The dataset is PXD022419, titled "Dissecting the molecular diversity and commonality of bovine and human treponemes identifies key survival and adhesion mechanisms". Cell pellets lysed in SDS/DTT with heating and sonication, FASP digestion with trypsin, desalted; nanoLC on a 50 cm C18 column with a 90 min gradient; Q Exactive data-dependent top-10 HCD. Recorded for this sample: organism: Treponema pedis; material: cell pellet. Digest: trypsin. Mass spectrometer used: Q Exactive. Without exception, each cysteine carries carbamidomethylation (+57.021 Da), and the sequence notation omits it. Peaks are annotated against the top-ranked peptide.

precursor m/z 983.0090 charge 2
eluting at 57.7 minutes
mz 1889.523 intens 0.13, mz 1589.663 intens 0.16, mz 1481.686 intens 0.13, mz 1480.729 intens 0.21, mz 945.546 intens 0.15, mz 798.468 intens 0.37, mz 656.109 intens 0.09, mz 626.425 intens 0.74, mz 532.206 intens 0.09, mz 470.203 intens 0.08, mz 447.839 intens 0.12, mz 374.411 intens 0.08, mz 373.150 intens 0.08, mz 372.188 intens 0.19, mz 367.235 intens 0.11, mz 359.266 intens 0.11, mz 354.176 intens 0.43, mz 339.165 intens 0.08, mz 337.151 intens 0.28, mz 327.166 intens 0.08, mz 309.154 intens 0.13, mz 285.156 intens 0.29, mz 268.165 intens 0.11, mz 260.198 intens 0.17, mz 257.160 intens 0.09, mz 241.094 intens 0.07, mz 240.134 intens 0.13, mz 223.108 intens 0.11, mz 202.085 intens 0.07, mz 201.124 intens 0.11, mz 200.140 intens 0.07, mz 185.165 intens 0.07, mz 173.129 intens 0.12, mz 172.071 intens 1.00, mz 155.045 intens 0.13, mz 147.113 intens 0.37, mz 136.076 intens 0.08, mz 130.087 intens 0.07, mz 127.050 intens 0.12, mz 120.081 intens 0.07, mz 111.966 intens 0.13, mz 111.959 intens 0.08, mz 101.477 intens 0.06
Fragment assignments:
147.11 y1
260.20 y2
359.27 y3
626.43 y6
798.47 y8
945.55 y9
1480.73 y14
172.07 b2
285.16 b3
372.19 b4
130.09 y1-NH3
155.05 b2-NH3
354.18 b4-H2O
257.16 a3
173.13 LS-CO internal
201.12 LS internal
268.17 GPI internal
367.24 GPIV internal
373.15 GSNN internal
120.08 imm F
136.08 imm Y
Sequence: GNLSIGSNNYFGDGPIVIK (99%)
Modified residues: none
Calculated mass: 1964.0003 Da
Precursor mass error: +1.6 ppm
Explained intensity: 68%
Bonds covered: 10 of 18
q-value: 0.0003
Neutral mass: 1964.003 Da